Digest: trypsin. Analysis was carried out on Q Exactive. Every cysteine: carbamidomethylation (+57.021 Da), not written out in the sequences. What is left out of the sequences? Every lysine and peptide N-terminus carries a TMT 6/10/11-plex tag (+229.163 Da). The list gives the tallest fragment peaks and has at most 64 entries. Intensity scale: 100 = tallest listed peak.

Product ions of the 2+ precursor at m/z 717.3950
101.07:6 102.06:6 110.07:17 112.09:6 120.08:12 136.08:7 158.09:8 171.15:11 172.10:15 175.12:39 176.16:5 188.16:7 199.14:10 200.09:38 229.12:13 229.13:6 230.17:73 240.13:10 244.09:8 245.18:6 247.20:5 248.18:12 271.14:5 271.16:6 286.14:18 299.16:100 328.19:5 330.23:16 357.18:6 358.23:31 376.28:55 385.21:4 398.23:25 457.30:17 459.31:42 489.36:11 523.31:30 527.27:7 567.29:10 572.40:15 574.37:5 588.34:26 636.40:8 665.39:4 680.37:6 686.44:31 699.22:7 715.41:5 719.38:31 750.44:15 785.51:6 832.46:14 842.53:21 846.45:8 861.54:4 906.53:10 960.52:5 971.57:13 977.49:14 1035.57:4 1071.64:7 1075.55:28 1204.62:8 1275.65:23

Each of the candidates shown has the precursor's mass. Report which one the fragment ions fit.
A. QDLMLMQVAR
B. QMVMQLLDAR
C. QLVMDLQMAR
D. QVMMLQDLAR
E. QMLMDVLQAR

The peptide is QVMMLQDLAR (D). Matched b and y fragment ions: 2 for A, 7 for B, 2 for C, 11 for D and 2 for E.

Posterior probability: 0.99
Fragment matches: intact tag (230.17), y1 (175.12), b1 (358.23), b4 (719.38), b7 (1075.55), b3 (588.34), b2 (457.30), a1 (330.23), y8 (977.49), b5 (832.46), y7 (846.45), y1-NH3 (158.09), y2-NH3 (229.13), internal LQD (357.18), immonium Q (101.07), immonium R-NH3 (112.09), b6 (960.52), y6 (715.41)